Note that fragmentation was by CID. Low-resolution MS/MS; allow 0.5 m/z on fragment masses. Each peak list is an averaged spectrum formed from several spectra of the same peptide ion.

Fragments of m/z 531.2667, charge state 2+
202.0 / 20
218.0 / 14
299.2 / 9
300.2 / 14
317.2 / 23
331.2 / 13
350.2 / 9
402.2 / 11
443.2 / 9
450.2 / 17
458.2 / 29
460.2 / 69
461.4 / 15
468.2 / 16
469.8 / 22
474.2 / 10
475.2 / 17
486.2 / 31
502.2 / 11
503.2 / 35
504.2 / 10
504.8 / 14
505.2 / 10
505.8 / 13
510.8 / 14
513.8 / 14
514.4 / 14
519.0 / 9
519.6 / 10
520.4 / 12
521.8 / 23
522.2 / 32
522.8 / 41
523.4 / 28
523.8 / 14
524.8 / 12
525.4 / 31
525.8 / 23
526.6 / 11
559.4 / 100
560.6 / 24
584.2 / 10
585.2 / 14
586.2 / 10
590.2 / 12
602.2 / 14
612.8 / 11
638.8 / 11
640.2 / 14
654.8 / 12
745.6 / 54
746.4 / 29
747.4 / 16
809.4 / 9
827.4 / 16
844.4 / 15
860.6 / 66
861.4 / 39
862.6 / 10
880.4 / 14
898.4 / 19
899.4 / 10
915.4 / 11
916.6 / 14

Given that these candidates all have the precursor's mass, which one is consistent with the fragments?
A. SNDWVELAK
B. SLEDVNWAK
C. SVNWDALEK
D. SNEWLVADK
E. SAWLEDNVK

The answer is A, SNDWVELAK. Totals of matched b and y ions: 12 for A, 4 for B, 3 for C, 4 for D and 3 for E.

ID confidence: 98%
Assigned peaks: 202.0 = b(2), 218.0 = y(2), 299.2 = b(3)-H2O, 300.2 = b(3)-NH3, 317.2 = b(3), 331.2 = y(3), 460.2 = y(4), 461.4 = y(4) M+1, 486.2 = b(4)-NH3, 503.2 = b(4), 504.2 = b(4) M+1, 522.2 = precursor-H2O++, 559.4 = y(5), 560.6 = y(5) M+1, 584.2 = b(5)-H2O, 585.2 = b(5)-NH3, 602.2 = b(5), 745.6 = y(6), 746.4 = y(6) M+1, 827.4 = b(7)-NH3, 844.4 = b(7), 860.6 = y(7), 861.4 = y(7) M+1, 898.4 = b(8)-NH3, 899.4 = b(8)-NH3 M+1, 915.4 = b(8)